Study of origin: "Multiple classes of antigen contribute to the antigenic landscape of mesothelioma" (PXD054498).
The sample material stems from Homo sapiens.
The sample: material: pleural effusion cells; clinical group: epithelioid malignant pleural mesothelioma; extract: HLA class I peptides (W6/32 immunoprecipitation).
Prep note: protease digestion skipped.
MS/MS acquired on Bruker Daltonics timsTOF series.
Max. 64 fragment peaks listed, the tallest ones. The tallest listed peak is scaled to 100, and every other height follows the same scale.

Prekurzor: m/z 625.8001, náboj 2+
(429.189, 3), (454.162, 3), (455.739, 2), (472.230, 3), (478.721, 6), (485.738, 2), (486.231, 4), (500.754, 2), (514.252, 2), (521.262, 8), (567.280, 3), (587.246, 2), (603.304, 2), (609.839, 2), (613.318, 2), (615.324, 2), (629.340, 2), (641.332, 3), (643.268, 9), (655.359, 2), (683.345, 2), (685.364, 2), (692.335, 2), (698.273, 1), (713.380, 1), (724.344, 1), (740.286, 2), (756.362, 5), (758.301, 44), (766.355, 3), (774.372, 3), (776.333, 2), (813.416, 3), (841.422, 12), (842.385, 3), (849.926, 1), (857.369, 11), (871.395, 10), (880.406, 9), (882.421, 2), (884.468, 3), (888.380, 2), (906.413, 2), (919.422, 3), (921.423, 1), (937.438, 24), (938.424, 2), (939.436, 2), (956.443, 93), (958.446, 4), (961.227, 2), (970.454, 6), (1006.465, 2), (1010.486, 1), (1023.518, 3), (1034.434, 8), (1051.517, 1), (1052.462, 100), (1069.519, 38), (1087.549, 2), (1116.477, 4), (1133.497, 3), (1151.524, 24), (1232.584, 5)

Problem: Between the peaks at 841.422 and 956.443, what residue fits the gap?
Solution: Gap 115.021: aspartate (D), residue mass 115.027.

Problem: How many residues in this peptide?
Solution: It contains 11 residues.

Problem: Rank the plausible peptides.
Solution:
  VVDGNRAEDLY (prob. 99%)

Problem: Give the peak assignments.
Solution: 429.189 is internal AEDL | 478.721 is b9 2+ | 641.332 is b6 | 766.355 is y6 | 813.416 is a8 | 841.422 is b8 | 880.406 is y7 | 919.422 is y8-H2O | 937.438 is y8 | 938.424 is b9-H2O | 939.436 is b9-NH3 | 956.443 is b9 | 1034.434 is y9-H2O | 1051.517 is b10-H2O | 1052.462 is y9 | 1069.519 is b10 | 1133.497 is y10-H2O | 1151.524 is y10

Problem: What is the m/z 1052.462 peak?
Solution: The signal at m/z 1052.462 is annotated y9: the last 9 residues (DGNRAEDLY), charge 1+.